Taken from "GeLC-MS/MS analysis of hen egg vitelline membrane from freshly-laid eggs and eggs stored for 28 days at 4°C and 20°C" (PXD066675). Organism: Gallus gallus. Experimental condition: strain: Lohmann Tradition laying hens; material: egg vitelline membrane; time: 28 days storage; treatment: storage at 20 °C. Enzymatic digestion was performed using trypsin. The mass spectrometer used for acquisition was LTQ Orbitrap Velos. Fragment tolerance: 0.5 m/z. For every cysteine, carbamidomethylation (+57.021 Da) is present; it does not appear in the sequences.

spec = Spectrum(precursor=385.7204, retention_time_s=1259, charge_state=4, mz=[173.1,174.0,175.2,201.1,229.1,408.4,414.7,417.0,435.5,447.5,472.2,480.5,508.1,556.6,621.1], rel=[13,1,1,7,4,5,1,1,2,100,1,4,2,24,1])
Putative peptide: TVVEPADRNAAIKR
Estimated confidence: confident, 99%
Modifications: none | Molecular formula: C65H114N22O21 | Theoretical neutral mass: 1538.8529 Da | Bond coverage: 4 of 13 | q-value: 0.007 | Precursor neutral mass: 1538.852 Da
Identified fragments:
508.1,y9(2+)
556.6,y10(2+)
447.5,y12(3+)
480.5,y13(3+)
201.1,b2
173.1,a2